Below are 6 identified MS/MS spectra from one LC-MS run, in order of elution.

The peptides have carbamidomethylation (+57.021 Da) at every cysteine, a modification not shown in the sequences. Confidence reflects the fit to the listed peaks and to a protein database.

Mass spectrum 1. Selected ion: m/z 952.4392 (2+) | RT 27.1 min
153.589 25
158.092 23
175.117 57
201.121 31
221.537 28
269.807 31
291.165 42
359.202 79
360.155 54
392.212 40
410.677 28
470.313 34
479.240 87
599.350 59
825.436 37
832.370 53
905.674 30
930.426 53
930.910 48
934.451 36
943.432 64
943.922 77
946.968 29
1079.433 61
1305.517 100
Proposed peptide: VTLREPESCPTCQGGGR
Conf.: very likely, 90%
Other contenders: none
Elemental formula: C75H126N26O28S2
Matched intensity: 49%
Bonds covered: 6 of 16
Source protein: Chaperone protein DnaJ (dnaJ, A0A0K2GHP4)
Order not shown by the fragments: V1-T2, L3-R4, P6-E7, S8-C9, P10-G16
Fragment assignments: 175.117 [y1] | 832.370 [y8] | 1079.433 [y10] | 1305.517 [y12] | 201.121 [b2] | 470.313 [b4] | 599.350 [b5] | 825.436 [b7] | 158.092 [y1-NH3] | 943.432 [parent-H2O++] | 943.922 [parent-NH3++]

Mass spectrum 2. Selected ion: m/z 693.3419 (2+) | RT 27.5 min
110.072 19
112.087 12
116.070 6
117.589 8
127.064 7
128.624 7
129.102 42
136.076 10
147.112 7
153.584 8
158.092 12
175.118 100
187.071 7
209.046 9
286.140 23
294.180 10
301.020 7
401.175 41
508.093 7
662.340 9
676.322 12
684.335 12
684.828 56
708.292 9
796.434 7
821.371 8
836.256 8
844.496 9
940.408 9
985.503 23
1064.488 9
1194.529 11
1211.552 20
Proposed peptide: REDGSYIKFDR
Conf.: very likely, 90%
Other contenders: none
Elemental formula: C60H92N18O20
Matched intensity: 58%
Bonds covered: 4 of 10
Source protein: Large ribosomal subunit protein uL14 (rplN, A0A0K2G9V3)
Order not shown by the fragments: R1-D3, G4-Y6, K8-D10
Fragment assignments: 175.118 [y1] | 985.503 [y8] | 401.175 [b3] | 708.292 [b6] | 821.371 [b7] | 1211.552 [b10] | 158.092 [y1-NH3] | 1194.529 [b10-NH3] | 684.335 [parent-H2O++] | 684.828 [parent-NH3++] | 112.087 [immonium R-NH3] | 136.076 [immonium Y]

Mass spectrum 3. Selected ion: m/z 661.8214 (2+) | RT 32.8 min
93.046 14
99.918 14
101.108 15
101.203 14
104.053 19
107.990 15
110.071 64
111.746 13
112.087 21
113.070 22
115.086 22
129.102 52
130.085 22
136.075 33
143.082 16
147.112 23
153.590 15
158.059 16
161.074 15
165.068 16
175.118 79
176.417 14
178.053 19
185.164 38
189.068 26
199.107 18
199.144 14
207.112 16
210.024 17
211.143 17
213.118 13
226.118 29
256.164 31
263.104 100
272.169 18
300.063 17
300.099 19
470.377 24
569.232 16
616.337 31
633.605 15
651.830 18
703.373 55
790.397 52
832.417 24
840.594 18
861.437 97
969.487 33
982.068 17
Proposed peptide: GMSSVASSPIGSSR
Conf.: very likely, 90%
Other contenders: none
Elemental formula: C52H91N17O21S
Matched intensity: 30%
Bonds covered: 6 of 13
Source protein: 6-phosphofructokinase (NITMOv2_1057, A0A0K2G961)
Order not shown by the fragments: G1-M2, S3-V5, P9-S13
Fragment assignments: 175.118 [y1] | 616.337 [y6] | 703.373 [y7] | 790.397 [y8] | 861.437 [y9] | 189.068 [b2] | 161.074 [a2] | 104.053 [immonium M] | 112.087 [immonium R-NH3]

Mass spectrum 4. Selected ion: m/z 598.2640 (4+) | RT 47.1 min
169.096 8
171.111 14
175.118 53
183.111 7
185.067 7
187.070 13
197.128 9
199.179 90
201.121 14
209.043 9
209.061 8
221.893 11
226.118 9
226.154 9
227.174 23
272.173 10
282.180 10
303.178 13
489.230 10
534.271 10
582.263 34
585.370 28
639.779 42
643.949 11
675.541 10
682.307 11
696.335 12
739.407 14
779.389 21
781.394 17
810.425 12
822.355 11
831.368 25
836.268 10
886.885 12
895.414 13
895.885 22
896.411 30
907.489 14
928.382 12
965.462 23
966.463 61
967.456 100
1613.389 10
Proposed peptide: LGEVHEGAATM(ox)DWMEQERER
Conf.: very likely, 90%
Other contenders: none
Elemental formula: C98H152N30O36S2
Matched intensity: 20%
Bonds covered: 6 of 19
Source protein: Elongation factor G (fusA, A0A0K2G9I2)
Order not shown by the fragments: L1-G2, E3-T10, M14-E19
Fragment assignments: 175.118 [y1] | 489.230 [y7++] | 582.263 [y8++] | 639.779 [y9++] | 171.111 [b2] | 965.462 [b10]

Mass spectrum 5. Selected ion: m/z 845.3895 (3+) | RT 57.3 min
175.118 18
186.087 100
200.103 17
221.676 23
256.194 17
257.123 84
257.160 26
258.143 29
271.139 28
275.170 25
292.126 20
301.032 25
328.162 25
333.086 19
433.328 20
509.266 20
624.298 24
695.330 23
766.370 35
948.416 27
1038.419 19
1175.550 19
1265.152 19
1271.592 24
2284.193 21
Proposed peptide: GQAAQLAYCGDKNYDIAADAYQK
Conf.: very likely, 90%
Other contenders: none
Elemental formula: C109H164N30O38S
Matched intensity: 71%
Bonds covered: 9 of 22
Source protein: Uncharacterized protein (NITMOv2_0210, A0A0K2G711)
Order not shown by the fragments: G1-Q2, Q5-K12, N13-I16, A20-Y21, Q22-K23
Fragment assignments: 275.170 [y2] | 509.266 [y4] | 624.298 [y5] | 695.330 [y6] | 766.370 [y7] | 1271.592 [y11] | 186.087 [b2] | 257.123 [b3] | 328.162 [b4] | 257.160 [y2-H2O] | 258.143 [y2-NH3] | 200.103 [QA internal] | 271.139 [QAA internal] | 292.126 [YQ internal] | 333.086 [CGD internal]

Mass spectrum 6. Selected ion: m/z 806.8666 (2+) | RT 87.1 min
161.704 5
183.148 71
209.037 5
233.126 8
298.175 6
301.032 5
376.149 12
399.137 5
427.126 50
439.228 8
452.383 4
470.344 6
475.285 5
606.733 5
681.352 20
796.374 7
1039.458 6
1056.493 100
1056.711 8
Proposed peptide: CADPIPYDIEYTR
Conf.: very likely, 90%
Other contenders: none
Elemental formula: C71H105N17O24S
Matched intensity: 46%
Bonds covered: 4 of 12
Source protein: Pyrophosphate--fructose 6-phosphate 1-phosphotransferase (pfp, A0A0K2GGX4)
Order not shown by the fragments: C1-I5, P6-Y7, I9-E10, Y11-R13
Fragment assignments: 439.228 [y3] | 681.352 [y5] | 796.374 [y6] | 1056.493 [y8] | 1039.458 [y8-NH3] | 376.149 [PYD internal]

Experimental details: This sample is of Nitrospira moscoviensis origin. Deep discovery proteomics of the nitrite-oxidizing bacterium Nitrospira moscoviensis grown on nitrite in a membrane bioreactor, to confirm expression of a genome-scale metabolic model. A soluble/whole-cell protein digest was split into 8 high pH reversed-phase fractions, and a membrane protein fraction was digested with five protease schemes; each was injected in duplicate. Peptides were generated by digestion with trypsin. Acquisition was done on Q Exactive.